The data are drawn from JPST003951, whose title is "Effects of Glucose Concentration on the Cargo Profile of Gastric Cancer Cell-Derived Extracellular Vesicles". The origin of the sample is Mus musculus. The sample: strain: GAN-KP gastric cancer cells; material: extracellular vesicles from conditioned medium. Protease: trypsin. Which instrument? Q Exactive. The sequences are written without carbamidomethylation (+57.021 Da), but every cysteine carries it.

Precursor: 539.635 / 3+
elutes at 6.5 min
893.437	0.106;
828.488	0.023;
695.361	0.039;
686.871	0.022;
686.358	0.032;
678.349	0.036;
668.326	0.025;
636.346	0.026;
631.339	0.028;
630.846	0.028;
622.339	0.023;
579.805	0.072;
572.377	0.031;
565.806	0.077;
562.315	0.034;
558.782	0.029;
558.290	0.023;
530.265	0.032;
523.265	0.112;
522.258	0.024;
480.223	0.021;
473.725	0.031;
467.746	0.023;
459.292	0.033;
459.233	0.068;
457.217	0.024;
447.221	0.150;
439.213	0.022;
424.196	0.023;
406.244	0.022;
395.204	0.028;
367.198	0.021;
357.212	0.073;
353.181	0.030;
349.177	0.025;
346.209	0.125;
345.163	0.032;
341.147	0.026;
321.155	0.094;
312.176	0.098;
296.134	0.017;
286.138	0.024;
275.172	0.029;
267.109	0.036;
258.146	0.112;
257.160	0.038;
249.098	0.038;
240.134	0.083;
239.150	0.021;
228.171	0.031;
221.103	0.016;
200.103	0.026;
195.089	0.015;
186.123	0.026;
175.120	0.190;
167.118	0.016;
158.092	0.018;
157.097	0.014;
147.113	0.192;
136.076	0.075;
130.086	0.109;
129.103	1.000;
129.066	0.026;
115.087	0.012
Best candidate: VKEHGTHQQLLAQK
Chance of being right: 0.99
Formula: C70H117N23O21 | Theoretical neutral mass: 1615.8794 Da | Bond coverage: 10 of 13 | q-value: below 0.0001 | Precursor neutral mass: 1615.883 Da | Order not shown by the fragments: V1-K2, G5-H7
Peak identities: 129.103 [y1-H2O], 147.113 [y1], 346.209 [y3], 523.265 [b9^2], 258.146 [y2-NH3], 130.086 [y1-NH3], 357.212 [b3], 579.805 [b10^2], 459.233 [b8^2], 695.361 [y12^2], 257.160 [y2-H2O], 562.315 [y10^2], 459.292 [y4], 686.358 [y12-H2O^2], 228.171 [b2], 572.377 [y5], 275.172 [y2], 630.846 [y11^2], 395.204 [b7^2], 636.346 [b11^2], 828.488 [y7], 424.196 [internal GTHQ], 296.134 [internal HGT]